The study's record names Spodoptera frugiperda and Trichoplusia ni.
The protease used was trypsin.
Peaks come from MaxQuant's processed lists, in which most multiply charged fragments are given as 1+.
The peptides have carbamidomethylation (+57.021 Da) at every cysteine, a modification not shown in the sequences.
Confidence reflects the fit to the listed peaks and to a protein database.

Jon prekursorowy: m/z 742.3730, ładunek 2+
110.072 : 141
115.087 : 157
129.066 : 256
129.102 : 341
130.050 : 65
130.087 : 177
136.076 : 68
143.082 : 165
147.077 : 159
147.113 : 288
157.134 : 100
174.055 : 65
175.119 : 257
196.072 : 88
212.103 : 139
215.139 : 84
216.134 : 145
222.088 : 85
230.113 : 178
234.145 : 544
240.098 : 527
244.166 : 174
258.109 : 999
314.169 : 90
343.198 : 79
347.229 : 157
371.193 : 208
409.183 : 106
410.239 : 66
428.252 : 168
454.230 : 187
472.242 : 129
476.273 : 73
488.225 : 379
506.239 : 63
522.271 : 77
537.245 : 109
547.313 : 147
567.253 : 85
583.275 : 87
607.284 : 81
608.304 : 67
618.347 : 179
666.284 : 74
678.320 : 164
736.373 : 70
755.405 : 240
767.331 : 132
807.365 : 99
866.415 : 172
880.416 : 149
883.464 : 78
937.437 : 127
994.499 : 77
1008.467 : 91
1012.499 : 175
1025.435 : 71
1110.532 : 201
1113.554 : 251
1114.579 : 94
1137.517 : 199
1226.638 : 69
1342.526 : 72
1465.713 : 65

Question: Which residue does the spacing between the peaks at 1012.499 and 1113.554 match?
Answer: Between the peaks lies a gap of 101.055, matching threonine (T), for which the residue mass is 101.048.

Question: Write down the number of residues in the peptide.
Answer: Its length is 13 residues.

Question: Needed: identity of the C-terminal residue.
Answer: K, that is, lysine.

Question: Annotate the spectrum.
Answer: 110.072 [H immonium], 115.087 [AA-CO internal], 129.102 [y1-H2O], 130.050 [b1], 130.087 [y1-NH3], 143.082 [AA internal], 147.113 [y1], 215.139 [LT internal], 216.134 [y2-H2O], 230.113 [a2], 234.145 [y2], 240.098 [b2-H2O], 258.109 [b2], 314.169 [AEI internal], 343.198 [a3], 347.229 [y3], 371.193 [b3], 409.183 [HAAE internal], 454.230 [b4-H2O], 472.242 [b4], 476.273 [y4], 547.313 [y5], 583.275 [b5-H2O], 618.347 [y6], 755.405 [y7], 883.464 [y8], 937.437 [b8], 994.499 [y9-H2O], 1008.467 [b9], 1012.499 [y9], 1113.554 [y10], 1137.517 [b10], 1226.638 [y11]

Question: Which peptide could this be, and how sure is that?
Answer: (fo)-TQLTEQHAAEISK
P(correct): 0.90
Alternatives: none